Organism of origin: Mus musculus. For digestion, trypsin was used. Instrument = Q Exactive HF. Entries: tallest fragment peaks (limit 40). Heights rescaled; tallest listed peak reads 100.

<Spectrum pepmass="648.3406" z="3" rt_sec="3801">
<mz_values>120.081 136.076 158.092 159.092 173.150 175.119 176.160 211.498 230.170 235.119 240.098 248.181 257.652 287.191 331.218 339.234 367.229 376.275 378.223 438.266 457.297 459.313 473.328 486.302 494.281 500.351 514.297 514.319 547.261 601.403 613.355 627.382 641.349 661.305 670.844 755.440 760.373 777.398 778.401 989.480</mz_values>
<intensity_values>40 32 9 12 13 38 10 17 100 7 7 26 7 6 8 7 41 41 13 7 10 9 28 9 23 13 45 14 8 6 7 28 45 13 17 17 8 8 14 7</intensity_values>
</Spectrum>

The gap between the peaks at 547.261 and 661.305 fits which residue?
The difference is 114.044, which corresponds to asparagine (N), residue mass 114.043.

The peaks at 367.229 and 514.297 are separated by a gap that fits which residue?
Gap: 147.068 | Match: phenylalanine (F) | Residue mass: 147.068

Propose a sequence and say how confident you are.
[TMT6plex]-HFLQQATQVNAWDR (prob. 99%)

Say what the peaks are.
230.17  intact tag
514.30  b2
367.23  b1
120.08  F immonium
175.12  y1
627.38  b3
755.44  b4
378.22  b4++
661.31  y5
159.09  W immonium
486.30  a2
158.09  y1-NH3
760.37  y6
547.26  y4
989.48  y8
257.65  b2++
339.23  a1

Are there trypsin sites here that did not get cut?
Missed sites: 0.

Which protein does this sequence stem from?
Nuclear pore glycoprotein p62 (Nup62, Q63850), residues 354 to 367.

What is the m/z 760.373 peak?
That peak, m/z 760.373, is y6: the last 6 residues (VNAWDR), charge 1+.